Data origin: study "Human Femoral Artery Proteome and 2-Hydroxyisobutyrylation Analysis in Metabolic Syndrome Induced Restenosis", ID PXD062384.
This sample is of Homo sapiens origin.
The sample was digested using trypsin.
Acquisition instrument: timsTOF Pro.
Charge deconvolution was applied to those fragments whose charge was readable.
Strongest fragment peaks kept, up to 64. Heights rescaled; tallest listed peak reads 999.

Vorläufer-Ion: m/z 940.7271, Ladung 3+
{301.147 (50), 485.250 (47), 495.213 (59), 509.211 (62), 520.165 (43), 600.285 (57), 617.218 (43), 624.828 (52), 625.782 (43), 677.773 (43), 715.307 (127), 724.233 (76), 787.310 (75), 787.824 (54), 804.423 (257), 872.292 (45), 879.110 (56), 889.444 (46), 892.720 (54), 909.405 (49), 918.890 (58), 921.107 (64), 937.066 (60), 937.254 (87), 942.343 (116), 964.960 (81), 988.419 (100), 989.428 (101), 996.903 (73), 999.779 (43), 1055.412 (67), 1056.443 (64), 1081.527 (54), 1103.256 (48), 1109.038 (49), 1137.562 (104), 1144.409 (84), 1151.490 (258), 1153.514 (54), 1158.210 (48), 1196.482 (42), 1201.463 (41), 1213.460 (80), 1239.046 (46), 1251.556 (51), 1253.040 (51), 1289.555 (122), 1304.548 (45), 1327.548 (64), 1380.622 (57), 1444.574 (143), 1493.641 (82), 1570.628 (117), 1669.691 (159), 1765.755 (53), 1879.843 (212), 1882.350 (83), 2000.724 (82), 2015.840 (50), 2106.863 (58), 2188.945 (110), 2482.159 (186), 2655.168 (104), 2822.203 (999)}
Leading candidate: C[Cysteinyl]IGDESFALGSQNEVYC[Carbamidomethyl]LDDFYR 0.35
Observed mass: 2819.159 Da
Assigned peaks: y8 (1151.490); b15 (1669.691); y5 (715.307); b14 (1570.628); b8 (942.343); y7 M+1 (989.428); y7 (988.419); y11 (1493.641); b6 (724.233); b9 (1055.412); b12 (1327.548); y4 (600.285); y14 (1765.755); y3 (485.250); y9^2 (625.782)